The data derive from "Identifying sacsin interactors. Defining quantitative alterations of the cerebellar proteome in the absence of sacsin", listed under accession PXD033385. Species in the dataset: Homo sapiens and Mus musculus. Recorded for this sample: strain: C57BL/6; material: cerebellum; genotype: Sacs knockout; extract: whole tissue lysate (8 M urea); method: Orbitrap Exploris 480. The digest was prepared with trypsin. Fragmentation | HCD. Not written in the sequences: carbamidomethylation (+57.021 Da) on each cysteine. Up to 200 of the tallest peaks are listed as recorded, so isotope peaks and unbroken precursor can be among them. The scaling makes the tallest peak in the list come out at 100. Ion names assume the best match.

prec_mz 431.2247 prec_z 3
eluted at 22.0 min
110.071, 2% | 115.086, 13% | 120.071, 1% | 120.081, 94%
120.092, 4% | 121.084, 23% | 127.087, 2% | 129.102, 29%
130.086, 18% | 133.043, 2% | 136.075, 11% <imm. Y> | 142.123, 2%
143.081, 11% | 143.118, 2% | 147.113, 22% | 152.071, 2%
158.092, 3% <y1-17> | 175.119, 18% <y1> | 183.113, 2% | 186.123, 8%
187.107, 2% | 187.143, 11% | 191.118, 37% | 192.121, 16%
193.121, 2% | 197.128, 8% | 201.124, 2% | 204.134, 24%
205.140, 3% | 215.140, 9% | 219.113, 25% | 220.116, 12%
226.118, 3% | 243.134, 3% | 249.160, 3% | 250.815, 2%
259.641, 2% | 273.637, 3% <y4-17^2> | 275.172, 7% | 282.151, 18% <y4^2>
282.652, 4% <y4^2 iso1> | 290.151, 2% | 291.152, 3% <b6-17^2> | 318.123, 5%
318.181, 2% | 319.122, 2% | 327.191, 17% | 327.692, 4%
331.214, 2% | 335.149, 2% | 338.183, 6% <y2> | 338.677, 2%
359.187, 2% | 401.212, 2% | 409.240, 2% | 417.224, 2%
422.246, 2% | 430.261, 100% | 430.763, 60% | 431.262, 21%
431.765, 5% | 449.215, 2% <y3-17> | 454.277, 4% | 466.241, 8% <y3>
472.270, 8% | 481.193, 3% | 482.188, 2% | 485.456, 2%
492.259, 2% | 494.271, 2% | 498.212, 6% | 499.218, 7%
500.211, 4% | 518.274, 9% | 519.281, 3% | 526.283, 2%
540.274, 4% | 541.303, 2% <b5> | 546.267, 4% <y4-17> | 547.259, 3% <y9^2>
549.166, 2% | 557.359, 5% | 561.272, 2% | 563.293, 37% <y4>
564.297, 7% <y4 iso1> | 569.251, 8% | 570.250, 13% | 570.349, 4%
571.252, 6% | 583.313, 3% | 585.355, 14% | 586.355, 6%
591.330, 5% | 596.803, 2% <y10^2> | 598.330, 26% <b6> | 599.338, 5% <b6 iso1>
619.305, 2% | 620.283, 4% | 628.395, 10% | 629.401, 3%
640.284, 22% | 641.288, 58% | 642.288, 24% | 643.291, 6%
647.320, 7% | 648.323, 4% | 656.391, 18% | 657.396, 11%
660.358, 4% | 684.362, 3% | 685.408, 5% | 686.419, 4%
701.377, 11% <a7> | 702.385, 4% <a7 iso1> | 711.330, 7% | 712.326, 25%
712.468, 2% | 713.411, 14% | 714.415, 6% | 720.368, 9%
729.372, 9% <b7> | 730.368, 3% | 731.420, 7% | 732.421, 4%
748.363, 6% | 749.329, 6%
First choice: VVRGEGMPQYR
Reliability: 99%
Modifications: none
Formula: C55H90N18O16S
Calculated mass: 1290.6503 Da
Mass error: +1.5 ppm
Probably mixed in: FAAAYCR (2+, m/z 429.70): 219.113 -> b2 | 290.151 -> b3 | 335.149 -> y2 | 498.212 -> y3 | 569.251 -> y4 | 640.284 -> y5